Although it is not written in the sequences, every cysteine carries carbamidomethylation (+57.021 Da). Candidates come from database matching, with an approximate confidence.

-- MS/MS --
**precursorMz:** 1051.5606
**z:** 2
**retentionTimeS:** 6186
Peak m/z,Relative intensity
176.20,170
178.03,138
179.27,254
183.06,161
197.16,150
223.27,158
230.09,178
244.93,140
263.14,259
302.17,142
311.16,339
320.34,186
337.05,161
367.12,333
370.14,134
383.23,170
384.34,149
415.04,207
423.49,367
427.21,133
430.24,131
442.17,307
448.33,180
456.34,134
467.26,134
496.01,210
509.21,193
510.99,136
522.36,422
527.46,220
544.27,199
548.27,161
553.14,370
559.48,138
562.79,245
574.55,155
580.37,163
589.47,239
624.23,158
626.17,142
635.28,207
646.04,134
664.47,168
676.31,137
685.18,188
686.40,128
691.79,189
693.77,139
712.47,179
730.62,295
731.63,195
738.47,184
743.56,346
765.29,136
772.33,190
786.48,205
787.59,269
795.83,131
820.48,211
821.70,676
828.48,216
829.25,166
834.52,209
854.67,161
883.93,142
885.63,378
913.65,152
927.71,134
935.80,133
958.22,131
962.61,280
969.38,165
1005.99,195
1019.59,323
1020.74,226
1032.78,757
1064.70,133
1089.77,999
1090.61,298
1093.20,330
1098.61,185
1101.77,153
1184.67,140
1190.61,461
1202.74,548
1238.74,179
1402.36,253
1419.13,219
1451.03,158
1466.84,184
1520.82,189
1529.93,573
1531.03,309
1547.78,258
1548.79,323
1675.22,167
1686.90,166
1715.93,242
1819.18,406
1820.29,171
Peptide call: AVITGIEDTLGPDGAAVVFTR
Conf.: secure
Mods: none
Molecular formula: C93H152N24O31
Calculated monoisotopic mass: 2101.1055 Da
Precursor mass error: +0.5 ppm
Protein: Hydrocarbon-binding protein (DR_2179, Q9RSE5)
Species: Deinococcus radiodurans
Matched peaks: y11 = 1089.77, y10 = 1032.78, y12 = 1202.74, y4 = 522.36, y18 = 1819.18, y3 = 423.49, b5 = 442.17, y11 iso1 = 1090.61, y15 = 1547.78, a6 = 527.46, y8 = 820.48, y18 iso1 = 1820.29, y9 = 935.80

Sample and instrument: Proteolytic enzyme: trypsin. The technique used to fragment the peptides was HCD. The fragment scans are low resolution (about ±0.5 m/z).